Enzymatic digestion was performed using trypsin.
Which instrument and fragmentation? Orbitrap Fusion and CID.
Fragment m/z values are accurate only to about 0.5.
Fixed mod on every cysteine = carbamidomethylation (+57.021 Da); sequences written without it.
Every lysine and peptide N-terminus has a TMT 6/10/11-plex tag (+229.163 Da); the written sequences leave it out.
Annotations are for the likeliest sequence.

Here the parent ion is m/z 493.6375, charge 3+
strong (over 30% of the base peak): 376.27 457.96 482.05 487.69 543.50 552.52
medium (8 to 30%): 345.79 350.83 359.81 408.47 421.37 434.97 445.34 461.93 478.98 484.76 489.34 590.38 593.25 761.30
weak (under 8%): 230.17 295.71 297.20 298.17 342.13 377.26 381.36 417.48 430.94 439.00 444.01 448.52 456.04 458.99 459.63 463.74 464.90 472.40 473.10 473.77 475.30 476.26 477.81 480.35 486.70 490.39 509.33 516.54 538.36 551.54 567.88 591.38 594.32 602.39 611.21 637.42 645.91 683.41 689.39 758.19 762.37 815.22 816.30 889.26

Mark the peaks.
- y1 +K, 376.27
- y2 +L, 489.34
- y3 +T, 590.38
- y4^2 +Q, 359.81
- b3 +LSY, 593.25
- b4^2 +P, 345.79
- b5 +A, 761.30
- b6^2 +Q, 445.34
- b8^2 +TL, 552.52
- y4-H2O^2, 350.83
- y6-H2O^2, 434.97
- b8-H2O^2, 543.50
- precursor-H2O^3, 487.69
- y1 13C, 377.26
- y2 13C, 490.39
- y3 13C, 591.38
- b3 13C, 594.32
- b5 13C, 762.37

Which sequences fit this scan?
LSYPAQTLK (0.99)

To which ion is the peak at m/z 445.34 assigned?
m/z 445.34: b6^2, the first 6 residues (LSYPAQ), charge 2+.

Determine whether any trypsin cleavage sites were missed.
No.

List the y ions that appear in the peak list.
y1, y2, y3 and y4.